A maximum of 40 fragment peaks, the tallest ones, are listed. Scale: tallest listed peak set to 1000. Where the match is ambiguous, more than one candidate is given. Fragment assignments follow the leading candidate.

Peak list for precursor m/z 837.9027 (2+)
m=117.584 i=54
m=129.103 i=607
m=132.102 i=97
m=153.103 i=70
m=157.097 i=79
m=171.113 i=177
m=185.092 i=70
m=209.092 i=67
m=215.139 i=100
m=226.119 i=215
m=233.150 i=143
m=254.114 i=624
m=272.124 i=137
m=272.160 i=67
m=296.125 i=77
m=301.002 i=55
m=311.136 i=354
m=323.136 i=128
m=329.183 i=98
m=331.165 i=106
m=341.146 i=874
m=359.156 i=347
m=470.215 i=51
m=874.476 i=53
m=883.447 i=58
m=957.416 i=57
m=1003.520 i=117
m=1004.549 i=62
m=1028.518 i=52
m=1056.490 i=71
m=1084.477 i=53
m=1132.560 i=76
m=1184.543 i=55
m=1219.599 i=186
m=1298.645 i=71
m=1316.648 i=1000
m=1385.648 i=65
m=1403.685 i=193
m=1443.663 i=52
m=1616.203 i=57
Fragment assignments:
132.102 y1
233.150 y2
874.476 y10
1003.520 y11
1132.560 y12
1219.599 y13
1316.648 y14
1403.685 y15
272.124 b2
359.156 b3
1056.490 b9
215.139 y2-18
272.160 y3-18
329.183 y4-18
1298.645 y14-18
254.114 b2-18
341.146 b3-18
470.215 b8-18^2+
331.165 a3
129.103 internal VG-28
157.097 internal VG
185.092 internal SP
Plausible peptides:
1) [+27.9949]-DKSPSEERVGAGSGGTL, probability 90%
Modifications: formylation on the N-terminus
Precursor mass error: +3.1 ppm
Explained intensity: 75%
Bonds covered: 9 of 16
Source protein: Peptidoglycan-associated protein (pal, A0A0K2GHI3)
Residues whose order the peaks leave open: D1-K2, R8-V9, G10-G15

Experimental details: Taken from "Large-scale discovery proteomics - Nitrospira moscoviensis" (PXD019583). Derived from Nitrospira moscoviensis. Recorded for this sample: strain: M-1; genome: NZ_CP011801.1; material: cells; medium: NOB mineral salts medium with nitrite; setting: membrane bioreactor, steady state; extract: membrane protein fraction (DDM solubilised). Digest: chymotrypsin. Instrument: Q Exactive.